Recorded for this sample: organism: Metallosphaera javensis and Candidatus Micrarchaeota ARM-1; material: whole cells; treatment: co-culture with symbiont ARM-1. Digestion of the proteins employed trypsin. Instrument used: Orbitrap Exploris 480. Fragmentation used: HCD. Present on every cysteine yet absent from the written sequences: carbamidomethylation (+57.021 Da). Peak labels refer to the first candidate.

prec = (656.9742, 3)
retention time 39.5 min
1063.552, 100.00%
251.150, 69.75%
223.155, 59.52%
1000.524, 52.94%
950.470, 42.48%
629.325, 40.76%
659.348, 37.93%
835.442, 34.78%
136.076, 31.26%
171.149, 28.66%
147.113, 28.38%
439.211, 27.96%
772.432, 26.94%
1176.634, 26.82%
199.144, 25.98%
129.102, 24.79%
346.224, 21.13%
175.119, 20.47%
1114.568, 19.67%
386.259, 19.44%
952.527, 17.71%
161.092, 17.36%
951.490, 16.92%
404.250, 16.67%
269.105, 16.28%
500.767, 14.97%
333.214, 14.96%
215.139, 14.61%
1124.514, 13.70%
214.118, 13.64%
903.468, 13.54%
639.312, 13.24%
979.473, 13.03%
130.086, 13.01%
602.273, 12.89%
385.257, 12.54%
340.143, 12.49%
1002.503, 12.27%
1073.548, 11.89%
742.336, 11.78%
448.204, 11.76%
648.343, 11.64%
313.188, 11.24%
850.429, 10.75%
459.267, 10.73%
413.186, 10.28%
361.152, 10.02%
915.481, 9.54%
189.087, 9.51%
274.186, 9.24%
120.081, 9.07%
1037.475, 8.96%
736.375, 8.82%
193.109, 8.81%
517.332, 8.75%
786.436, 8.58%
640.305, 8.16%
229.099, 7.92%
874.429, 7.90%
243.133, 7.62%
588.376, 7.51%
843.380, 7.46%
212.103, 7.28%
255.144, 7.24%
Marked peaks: y1 = 147.113 | y3 = 333.214 | y4 = 404.250 | y5 = 517.332 | y6 = 588.376 | y8 = 850.429 | y9 = 979.473 | b2 = 269.105 | b3 = 340.143 | b4 = 439.211 | b5 = 602.273 | y1-H2O = 129.102 | y1-NH3 = 130.086 | y8-CH4SO = 786.436 | y9-CH4SO = 915.481 | b7-H2O = 742.336 | b8-H2O = 843.380 | immonium Y = 136.076
Top hit: HMAVYGTTEEDM(+15.99)ALASVK
Probability: 99%
Modified residues: oxidation on M12 | Calculated mass: 1967.8969 Da | Precursor mass error: +2.0 ppm | Backbone bonds with an ion: 11 of 17 | Observed mass: 1967.901 Da
Further peaks fit a co-eluting peptide: VVNPMLAEGQVR, 2+, precursor 656.86. Ions: y1 = 175.119 | b2 = 199.144 | y2 = 274.186 | b3 = 313.188 | y4 = 459.267 | y6 = 659.348 | y7 = 772.432 | y8 = 903.468 | y9 = 1000.524 | y10 = 1114.568